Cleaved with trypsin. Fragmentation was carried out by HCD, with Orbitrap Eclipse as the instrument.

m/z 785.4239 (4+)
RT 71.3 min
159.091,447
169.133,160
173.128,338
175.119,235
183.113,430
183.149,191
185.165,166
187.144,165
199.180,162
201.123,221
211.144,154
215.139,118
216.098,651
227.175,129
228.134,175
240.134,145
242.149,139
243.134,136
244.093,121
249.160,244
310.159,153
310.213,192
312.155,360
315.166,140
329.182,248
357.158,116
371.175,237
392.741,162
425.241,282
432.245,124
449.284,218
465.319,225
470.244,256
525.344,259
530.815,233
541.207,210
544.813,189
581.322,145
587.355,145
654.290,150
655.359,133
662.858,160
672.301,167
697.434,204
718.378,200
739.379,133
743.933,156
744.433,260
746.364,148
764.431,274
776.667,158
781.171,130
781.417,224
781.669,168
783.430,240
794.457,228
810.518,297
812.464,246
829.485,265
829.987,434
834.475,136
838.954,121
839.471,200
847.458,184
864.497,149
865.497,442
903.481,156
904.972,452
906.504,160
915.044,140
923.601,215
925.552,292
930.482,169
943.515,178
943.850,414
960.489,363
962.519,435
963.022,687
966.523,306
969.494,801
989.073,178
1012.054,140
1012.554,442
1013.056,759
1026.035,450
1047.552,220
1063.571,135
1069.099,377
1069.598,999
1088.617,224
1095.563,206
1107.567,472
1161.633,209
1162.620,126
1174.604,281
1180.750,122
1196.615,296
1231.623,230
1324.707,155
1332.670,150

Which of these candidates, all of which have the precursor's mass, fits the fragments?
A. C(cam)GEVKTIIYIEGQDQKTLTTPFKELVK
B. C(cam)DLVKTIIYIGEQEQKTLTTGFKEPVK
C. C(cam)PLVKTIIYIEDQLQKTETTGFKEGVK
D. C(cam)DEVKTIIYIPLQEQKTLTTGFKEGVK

Candidate C.

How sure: 99%
Assignments: 432.245 = y4, 764.431 = y7, 966.523 = y9, 1095.563 = y10, 1196.615 = y11, 1324.707 = y12, 662.858 = y12²⁺, 783.430 = y14²⁺, 847.458 = y15²⁺, 904.972 = y16²⁺, 969.494 = y17²⁺, 1026.035 = y18²⁺, 1107.567 = y19²⁺, 371.175 = b3, 470.244 = b4, 812.464 = b7, 925.552 = b8, 1088.617 = b9, 544.813 = b9²⁺, 718.378 = y13-NH3²⁺, 960.489 = y17-H2O²⁺, 794.457 = b7-H2O, 963.022 = b16-H2O²⁺, 781.171 = precursor-NH3⁴⁺, 310.213 = int PLV, 315.166 = int KEG, 781.417 = precursor-NH3⁴⁺ 13C, 781.669 = precursor-NH3⁴⁺ 13C2